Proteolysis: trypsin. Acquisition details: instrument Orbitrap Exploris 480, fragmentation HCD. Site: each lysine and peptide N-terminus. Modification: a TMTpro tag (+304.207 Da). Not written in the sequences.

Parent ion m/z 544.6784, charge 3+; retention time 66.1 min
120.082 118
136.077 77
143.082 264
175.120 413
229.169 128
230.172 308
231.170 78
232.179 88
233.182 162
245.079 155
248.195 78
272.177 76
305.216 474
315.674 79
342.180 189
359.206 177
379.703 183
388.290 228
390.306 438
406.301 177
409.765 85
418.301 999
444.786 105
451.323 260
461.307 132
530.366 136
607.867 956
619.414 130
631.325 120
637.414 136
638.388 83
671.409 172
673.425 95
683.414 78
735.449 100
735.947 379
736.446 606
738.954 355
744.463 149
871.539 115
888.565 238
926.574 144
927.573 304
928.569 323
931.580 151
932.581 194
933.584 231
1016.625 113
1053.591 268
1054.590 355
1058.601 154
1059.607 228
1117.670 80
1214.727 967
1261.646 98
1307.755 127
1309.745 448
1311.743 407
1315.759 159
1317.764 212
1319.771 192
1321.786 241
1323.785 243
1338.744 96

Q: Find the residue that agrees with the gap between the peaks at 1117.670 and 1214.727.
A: The two peaks differ by 97.057; this matches proline (P), residue mass 97.053.

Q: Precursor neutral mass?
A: Using (m/z − 1.00728) × 3, the mass is 1631.013 Da.

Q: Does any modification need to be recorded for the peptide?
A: No, none to report.

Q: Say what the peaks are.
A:
- y1 +R, 175.12
- y3 +PS, 359.21
- y5 +PK, 888.57
- y5 2+, 444.79
- y7 +GA, 1016.63
- y8 +T, 1117.67
- y9 +P, 1214.73
- y9 2+, 607.87
- b1 +L, 418.30
- b4 +PTG, 673.43
- b5 +A, 744.46
- b7 2+ +PK, 637.41
- y3-NH3, 342.18
- y5-NH3, 871.54
- a1, 390.31
- tag ion, 305.22

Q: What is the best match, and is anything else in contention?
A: {"LPTGAPKPSR": "99%"}

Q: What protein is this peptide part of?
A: Cytoskeleton-associated protein 5 (Ckap5, A2AGT5), residues 221 to 230.

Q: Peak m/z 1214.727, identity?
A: m/z 1214.727, ion y9, the last 9 residues (PTGAPKPSR), charge 1+.

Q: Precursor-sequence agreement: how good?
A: The m/z calculates to 544.6745, so the error is +7.2 ppm.